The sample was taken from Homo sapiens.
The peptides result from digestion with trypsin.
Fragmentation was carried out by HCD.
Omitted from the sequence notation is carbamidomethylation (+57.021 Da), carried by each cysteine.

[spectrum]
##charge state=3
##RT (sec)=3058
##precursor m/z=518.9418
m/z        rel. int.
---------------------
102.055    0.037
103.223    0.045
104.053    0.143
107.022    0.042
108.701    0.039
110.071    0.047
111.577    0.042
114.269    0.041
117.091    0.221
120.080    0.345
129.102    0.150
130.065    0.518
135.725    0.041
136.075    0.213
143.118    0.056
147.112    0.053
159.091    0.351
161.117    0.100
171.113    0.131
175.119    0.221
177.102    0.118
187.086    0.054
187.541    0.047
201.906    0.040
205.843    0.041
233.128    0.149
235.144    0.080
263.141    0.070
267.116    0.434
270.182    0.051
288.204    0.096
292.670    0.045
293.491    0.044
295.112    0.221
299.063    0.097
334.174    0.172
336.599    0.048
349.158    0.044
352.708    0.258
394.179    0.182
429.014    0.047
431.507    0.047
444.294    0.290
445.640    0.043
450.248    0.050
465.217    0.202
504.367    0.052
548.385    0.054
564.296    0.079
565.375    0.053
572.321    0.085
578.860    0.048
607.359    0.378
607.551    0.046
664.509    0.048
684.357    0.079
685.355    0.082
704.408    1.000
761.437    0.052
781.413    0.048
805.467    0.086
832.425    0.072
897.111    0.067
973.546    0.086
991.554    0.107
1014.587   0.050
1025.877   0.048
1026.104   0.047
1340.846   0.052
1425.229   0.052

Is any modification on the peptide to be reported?
Negative.

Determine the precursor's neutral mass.
1553.804 Da, obtained as 3 × (m/z − 1.00728).

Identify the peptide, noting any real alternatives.
MYVAVWTPYGVLR
Assignment confidence: high, 99%

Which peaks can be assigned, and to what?
y(1)+ = 175.119 | y(2)+ = 288.204 | y(4)+ = 444.294 | y(5)+ = 607.359 | y(6)+ = 704.408 | y(6)++ = 352.708 | y(7)+ = 805.467 | b(2)+ = 295.112 | b(3)+ = 394.179 | b(4)+ = 465.217 | y(10)-H2O++ = 572.321 | a(2)+ = 267.116 | int VA-CO = 143.118 | int VA = 171.113 | int YV-CO = 235.144 | int YV = 263.141 | int VAV = 270.182 | int YVA = 334.174 | M immonium = 104.053 | Y immonium = 136.075 | W immonium = 159.091